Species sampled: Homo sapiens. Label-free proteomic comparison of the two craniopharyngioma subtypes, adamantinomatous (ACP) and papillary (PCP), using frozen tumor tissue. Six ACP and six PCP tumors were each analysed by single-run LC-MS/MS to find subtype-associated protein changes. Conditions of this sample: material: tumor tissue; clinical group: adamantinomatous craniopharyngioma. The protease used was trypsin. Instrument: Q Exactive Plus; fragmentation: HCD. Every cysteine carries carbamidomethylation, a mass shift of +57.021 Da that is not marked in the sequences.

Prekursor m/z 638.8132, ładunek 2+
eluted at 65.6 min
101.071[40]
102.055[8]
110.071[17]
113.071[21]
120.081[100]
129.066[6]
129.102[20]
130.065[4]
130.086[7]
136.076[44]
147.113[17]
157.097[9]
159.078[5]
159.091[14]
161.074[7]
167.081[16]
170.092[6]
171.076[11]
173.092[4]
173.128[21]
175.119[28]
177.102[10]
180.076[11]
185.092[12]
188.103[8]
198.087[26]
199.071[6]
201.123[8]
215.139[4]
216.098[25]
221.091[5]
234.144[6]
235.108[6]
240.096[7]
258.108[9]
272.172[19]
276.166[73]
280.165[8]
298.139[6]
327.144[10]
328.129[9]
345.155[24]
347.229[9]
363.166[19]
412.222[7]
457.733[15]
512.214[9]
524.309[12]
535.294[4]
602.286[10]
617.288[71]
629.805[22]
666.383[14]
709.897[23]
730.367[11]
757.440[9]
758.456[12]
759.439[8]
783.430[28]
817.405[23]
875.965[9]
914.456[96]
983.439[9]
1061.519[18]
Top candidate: QSFPSLPEDTR [0.99]
Elemental formula: C55H85N15O20; Share of listed intensity explained: 61%; Backbone bonds with an ion: 7 of 10; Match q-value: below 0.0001; Protein match: Protein NDNF (NDNF, Q8TB73); Precursor neutral mass: 1275.612 Da
Fragment annotation: 120.081 Imm-F, 914.456 y8, 276.166 y2, 617.288 y5, 101.071 a1, 175.119 y1, 198.087 b2-H2O, 216.098 b2, 345.155 b3-H2O, 817.405 y7, 629.805 precursor-H2O²⁺, 173.128 internal-SL-CO, 363.166 b3, 1061.519 y9, 167.081 internal-PS-H2O, 457.733 y8²⁺, 185.092 internal-PS, 730.367 y6, 983.439 b9-H2O, 157.097 internal-PS-CO, 102.055 Imm-E, 188.103 a2, 201.123 internal-SL, 235.108 internal-SF, 199.071 b2-NH3